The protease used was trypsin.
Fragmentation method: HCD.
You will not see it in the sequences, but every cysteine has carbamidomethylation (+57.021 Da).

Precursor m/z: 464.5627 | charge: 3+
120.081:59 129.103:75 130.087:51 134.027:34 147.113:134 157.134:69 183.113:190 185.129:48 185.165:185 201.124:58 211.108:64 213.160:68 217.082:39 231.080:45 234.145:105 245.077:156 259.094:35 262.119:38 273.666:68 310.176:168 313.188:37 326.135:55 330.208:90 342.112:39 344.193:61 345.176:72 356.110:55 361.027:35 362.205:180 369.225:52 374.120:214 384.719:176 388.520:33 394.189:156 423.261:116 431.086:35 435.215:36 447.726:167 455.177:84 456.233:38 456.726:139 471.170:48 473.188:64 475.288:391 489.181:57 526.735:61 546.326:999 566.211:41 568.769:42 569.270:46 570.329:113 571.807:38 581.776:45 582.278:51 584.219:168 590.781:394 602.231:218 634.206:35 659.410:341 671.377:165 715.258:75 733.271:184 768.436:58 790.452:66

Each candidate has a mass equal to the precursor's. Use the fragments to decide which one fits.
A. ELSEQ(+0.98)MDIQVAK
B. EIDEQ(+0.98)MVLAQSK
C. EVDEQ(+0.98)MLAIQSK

Pick C, EVDEQ(+0.98)MLAIQSK. Number of matched b and y ions: 1 for A, 5 for B and 12 for C.

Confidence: 99%
Peak labels: y(1) 147.113, y(2) 234.145, y(3) 362.205, y(4) 475.288, y(5) 546.326, y(5)(2+) 273.666, y(6) 659.410, y(6)(2+) 330.208, y(7) 790.452, b(4) 473.188, b(5) 602.231, b(6) 733.271, y(1)-H2O 129.103, y(1)-NH3 130.087, y(3)-H2O 344.193, y(3)-NH3 345.176, b(2)-H2O 211.108, b(3)-H2O 326.135, b(4)-H2O 455.177, b(5)-H2O 584.219, b(6)-H2O 715.258, a(2) 201.124, int. LA-CO 157.134, int. LA 185.129, int. DE-CO 217.082, int. DE 245.077, int. EQ(+0.98) 259.094, int. AIQ 313.188, int. DEQ(+0.98)-H2O 356.110, int. DEQ(+0.98) 374.120